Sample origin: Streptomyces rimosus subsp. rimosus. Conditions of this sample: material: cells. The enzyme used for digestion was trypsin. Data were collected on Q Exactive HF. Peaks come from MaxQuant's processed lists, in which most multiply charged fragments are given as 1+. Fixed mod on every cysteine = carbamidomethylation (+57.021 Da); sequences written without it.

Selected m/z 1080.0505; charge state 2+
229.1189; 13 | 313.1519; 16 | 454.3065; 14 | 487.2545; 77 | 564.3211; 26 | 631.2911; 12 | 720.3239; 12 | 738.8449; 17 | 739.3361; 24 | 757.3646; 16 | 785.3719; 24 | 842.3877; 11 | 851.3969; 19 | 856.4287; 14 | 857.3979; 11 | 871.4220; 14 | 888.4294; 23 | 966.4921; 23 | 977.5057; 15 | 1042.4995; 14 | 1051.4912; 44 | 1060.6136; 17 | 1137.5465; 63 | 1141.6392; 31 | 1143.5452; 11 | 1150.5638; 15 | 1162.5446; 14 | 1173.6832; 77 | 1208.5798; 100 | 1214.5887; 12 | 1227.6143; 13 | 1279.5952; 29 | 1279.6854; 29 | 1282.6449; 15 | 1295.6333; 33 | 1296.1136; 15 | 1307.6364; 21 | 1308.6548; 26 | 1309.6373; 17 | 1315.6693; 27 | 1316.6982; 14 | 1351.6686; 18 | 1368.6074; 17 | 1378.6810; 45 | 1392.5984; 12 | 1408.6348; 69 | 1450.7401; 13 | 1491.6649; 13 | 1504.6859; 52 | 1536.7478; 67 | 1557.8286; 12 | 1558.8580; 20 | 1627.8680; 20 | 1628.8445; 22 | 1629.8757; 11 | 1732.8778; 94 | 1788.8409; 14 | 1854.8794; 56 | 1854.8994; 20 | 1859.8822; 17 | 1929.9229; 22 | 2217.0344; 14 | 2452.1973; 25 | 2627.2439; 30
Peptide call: AVAAAEM[Oxidation]AISSPLLEASIDGAR
Confidence: weak
Competing matches: FVPGPRPMHMRNSKYADR [very weak]
Different peptides fit this precursor.
Measured neutral mass: 2158.086 Da
Fragment matches (first sequence): {"1141.6392": "y11", "1315.6693": "y13", "888.4294": "y17++", "1628.8445": "b17"}